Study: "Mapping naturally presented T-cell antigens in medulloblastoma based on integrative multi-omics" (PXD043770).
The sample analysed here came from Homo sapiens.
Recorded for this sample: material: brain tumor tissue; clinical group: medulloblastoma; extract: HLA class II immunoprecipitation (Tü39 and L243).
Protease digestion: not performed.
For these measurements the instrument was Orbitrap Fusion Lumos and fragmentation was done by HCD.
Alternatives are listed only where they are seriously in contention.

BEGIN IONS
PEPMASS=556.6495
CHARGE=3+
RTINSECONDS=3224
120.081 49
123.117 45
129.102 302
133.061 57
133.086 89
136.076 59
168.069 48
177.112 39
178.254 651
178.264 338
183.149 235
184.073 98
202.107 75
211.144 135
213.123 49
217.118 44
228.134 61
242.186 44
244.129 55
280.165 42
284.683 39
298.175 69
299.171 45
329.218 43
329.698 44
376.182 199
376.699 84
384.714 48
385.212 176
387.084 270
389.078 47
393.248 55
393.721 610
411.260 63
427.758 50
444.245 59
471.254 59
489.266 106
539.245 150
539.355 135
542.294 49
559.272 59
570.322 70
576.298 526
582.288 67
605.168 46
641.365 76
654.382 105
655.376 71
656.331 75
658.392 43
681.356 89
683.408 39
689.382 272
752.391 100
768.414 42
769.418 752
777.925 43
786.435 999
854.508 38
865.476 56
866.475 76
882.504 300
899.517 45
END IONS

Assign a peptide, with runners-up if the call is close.
INDKVAQLPLSLKDN
Estimated probability: 99%

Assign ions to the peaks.
y1: 133.061
LP-CO internal: 183.149
LP internal: 211.144
b2: 228.134
LK internal: 242.186
DK internal: 244.129
PLS-H2O internal: 280.165
PLS internal: 298.175
VAQ internal: 299.171
SLK internal: 329.218
y3: 376.182
b7-NH3++: 376.699
y7-H2O++: 384.714
b7++: 385.212
y7++: 393.721
LPLS internal: 411.260
SLKD internal: 444.245
b4: 471.254
y4: 489.266
PLSLK internal: 539.355
y5-NH3: 559.272
b5: 570.322
y5: 576.298
b6: 641.365
y12-H2O++: 654.382
y6: 689.382
b7-NH3: 752.391
b7: 769.418
y14++: 777.925
y7: 786.435
a8: 854.508
b8-NH3: 865.476
b8: 882.504
y8: 899.517

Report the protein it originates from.
Neuronal pentraxin receptor (NPTXR, O95502), residues 363 to 377.

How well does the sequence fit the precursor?
The m/z should be 556.6491 in theory, so the error is +0.8 ppm.

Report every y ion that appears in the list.
y1, y3, y4, y5, y6, y7, y8 and y14.

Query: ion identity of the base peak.
The peak at m/z 786.435 is the ion y7, which here means the last 7 residues (PLSLKDN), charge 1+.